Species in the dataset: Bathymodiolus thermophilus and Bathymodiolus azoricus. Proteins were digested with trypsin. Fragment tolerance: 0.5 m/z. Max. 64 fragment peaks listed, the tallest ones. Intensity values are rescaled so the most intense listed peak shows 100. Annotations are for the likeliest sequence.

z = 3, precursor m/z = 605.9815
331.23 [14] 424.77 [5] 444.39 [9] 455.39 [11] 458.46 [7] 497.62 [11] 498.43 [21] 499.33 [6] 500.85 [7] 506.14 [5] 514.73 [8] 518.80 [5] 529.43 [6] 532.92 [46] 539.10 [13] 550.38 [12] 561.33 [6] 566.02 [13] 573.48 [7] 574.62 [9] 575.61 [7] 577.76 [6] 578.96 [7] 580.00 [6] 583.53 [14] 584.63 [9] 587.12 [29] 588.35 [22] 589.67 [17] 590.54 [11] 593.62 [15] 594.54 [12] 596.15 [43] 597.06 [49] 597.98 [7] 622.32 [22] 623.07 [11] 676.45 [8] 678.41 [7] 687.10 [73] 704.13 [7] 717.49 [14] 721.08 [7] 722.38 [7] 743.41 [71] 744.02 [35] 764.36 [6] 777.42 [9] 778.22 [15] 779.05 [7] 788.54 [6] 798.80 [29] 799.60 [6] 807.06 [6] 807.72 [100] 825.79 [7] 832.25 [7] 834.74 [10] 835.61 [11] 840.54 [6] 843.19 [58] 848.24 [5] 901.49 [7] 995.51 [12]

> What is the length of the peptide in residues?
16 residues long.

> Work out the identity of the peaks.
ion	m/z
y6	717.49
y7 +A	788.54
y8 +L	901.49
y9(2+) +R	529.43
y10(2+) +D	587.12
y11(2+) +A	622.32
y12(2+) +E	687.10
y14(2+) +QI	807.72
y15(2+) +A	843.19
b4	444.39
b5 +E	573.48
b9(2+)	514.73
b10(2+) +A	550.38
b15(2+)	835.61
y3 or b3	331.23
b13(2+) or y13(2+)	743.41

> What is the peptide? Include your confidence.
MAQIEADRLAQEEALK
How sure: 0.99

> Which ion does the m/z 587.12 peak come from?
m/z 587.12 is due to y10(2+), that is, the last 10 residues (DRLAQEEALK), charge 2+.

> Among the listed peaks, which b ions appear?
b4, b5, b9, b10 and b15.

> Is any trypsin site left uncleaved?
The chain stayed uncut after R8, which makes 1.